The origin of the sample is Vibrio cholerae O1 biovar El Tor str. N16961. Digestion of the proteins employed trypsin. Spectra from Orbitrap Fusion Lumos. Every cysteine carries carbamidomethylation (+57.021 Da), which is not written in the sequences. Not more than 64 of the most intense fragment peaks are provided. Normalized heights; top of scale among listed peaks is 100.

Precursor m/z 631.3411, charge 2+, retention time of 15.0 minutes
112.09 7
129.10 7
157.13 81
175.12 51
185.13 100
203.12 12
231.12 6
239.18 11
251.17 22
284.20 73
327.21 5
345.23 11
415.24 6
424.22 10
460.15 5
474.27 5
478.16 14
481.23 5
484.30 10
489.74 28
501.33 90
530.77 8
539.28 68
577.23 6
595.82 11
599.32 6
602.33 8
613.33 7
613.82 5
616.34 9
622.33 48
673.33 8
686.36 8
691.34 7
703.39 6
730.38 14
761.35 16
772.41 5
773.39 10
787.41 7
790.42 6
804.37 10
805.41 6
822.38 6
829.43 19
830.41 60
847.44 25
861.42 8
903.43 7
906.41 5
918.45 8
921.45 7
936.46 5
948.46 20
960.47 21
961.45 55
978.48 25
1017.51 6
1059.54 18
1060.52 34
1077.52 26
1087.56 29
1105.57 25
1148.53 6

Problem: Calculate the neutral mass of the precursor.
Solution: A neutral mass of 1260.668 Da follows from (m/z − 1.00728) × 2.

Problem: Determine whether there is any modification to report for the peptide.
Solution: Modifications to report: none.

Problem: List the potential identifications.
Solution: AIVMGSSDGLRR (confidence 90%)

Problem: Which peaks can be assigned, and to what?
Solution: 112.09 (immonium R-NH3), 157.13 (a2), 175.12 (y1), 185.13 (b2), 203.12 (int(VM-CO)), 231.12 (int(VM)), 284.20 (b3), 327.21 (int(GLR)), 415.24 (b4), 424.22 (y8(2+)), 481.23 (y9-NH3(2+)), 484.30 (y4-NH3), 489.74 (y9(2+)), 501.33 (y4), 530.77 (y10-NH3(2+)), 539.28 (y10(2+)), 595.82 (y11(2+)), 599.32 (y5-NH3), 622.33 (precursor-H2O(2+)), 686.36 (y6-NH3), 703.39 (y6), 761.35 (b8), 772.41 (y7-H2O), 773.39 (y7-NH3), 790.42 (y7), 829.43 (y8-H2O), 830.41 (y8-NH3), 847.44 (y8), 960.47 (y9-H2O), 961.45 (y9-NH3), 978.48 (y9), 1059.54 (y10-H2O), 1060.52 (y10-NH3), 1087.56 (b11)